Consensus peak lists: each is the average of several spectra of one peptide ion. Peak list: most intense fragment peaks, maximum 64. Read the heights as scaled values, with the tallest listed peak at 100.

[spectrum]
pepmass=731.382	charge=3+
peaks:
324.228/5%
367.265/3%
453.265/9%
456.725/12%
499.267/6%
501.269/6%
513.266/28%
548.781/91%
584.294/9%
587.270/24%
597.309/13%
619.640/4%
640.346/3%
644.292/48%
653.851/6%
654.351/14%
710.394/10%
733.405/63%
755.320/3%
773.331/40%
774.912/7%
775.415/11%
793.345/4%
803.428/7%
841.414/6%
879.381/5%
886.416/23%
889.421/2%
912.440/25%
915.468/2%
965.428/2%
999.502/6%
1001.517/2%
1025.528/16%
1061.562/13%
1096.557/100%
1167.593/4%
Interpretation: SGSLRPGGEALAPLIEGPDAER
Assignment confidence: fairly high, 90%
Mods: none
Molecular formula: C93H154N28O33
Bonds covered: 11 of 21
Ions assigned: 587.270 y5 | 644.292 y6 | 773.331 y7 | 886.416 y8 | 999.502 y9 | 1167.593 y11 | 584.294 y11^2+ | 654.351 y19^3+ | 501.269 b5 | 841.414 b9 | 912.440 b10 | 456.725 b10^2+ | 1025.528 b11 | 513.266 b11^2+ | 1096.557 b12 | 548.781 b12^2+ | 597.309 b13^2+ | 653.851 b14^2+ | 710.394 b15^2+ | 774.912 b16^2+ | 803.428 b17^2+ | 755.320 y7-H2O | 915.468 y18-H2O^2+ | 324.228 int(PLI) | 453.265 int(PLIE) | 775.415 b16^2+ M+1

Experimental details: The analysed material came from Zea mays. The experiment used CID for fragmentation.